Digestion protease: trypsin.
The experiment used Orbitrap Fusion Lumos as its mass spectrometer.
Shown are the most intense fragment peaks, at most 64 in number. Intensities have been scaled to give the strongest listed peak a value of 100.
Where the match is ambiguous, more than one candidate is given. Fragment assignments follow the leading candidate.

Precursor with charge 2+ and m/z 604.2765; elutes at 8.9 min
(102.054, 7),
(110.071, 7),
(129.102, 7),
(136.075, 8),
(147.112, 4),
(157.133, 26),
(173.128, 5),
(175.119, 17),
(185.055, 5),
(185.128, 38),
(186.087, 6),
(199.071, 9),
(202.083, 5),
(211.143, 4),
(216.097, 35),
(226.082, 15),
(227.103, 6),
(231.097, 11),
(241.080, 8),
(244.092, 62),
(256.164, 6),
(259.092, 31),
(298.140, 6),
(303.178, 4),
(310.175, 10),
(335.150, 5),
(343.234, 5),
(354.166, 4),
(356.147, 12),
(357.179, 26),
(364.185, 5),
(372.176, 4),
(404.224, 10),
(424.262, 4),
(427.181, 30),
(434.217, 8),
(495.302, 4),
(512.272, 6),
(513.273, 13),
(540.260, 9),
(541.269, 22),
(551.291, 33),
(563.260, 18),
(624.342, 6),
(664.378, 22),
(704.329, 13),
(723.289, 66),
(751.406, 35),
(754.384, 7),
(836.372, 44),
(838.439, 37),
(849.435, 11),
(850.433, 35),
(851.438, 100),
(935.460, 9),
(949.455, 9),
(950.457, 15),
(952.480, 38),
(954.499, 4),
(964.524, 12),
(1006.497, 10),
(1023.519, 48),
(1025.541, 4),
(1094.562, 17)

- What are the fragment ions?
  175.119 -> y1; 335.150 -> y2; 434.217 -> y3; 563.260 -> y4; 723.289 -> y5; 836.372 -> y6; 949.455 -> y7; 259.092 -> b2; 372.176 -> b3; 241.080 -> b2-H2O; 354.166 -> b3-H2O; 102.054 -> a1; 231.097 -> a2

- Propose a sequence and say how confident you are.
  EEILC[Carbamidomethyl]EVC[Carbamidomethyl]R (99%)